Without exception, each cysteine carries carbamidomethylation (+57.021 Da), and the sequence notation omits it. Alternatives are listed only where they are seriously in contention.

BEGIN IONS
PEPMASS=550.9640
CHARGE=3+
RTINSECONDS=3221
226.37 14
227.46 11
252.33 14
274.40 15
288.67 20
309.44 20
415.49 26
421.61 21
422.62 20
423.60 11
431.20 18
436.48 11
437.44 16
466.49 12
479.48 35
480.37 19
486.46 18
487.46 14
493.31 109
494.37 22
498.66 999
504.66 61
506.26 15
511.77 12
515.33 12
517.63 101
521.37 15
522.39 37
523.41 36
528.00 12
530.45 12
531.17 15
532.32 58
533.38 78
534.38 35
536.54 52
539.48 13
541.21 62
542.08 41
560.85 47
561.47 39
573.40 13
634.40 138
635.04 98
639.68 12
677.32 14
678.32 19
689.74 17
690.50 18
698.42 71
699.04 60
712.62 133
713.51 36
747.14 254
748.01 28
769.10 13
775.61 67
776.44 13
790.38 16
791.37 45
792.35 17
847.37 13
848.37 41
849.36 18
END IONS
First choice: TGPQFIFGLDMLRR - secure
Modifications: none
Molecular formula: C75H119N21O19S
Intensity explained: 54%
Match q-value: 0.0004
Source protein: Uncharacterized protein (CHLRE_10g447300v5, A8HZC5)
Protein positions: 301-314
Order not fixed by the main ion series: I6-F7, L9-R14
Ion assignments:
ion	m/z
y12+++	498.66
y13+++	517.63
y9++	560.85
y10++	634.40
y11++	698.42
y12++	747.14
y13++	775.61
b7	791.37
b7 isotope	792.35
b8	848.37
b8 isotope	849.36

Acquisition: The analysed material came from Chlamydomonas reinhardtii. The peptides come from proteins digested with trypsin. The peptide ions were fragmented by CID. The fragment scans are low resolution (about ±0.5 m/z).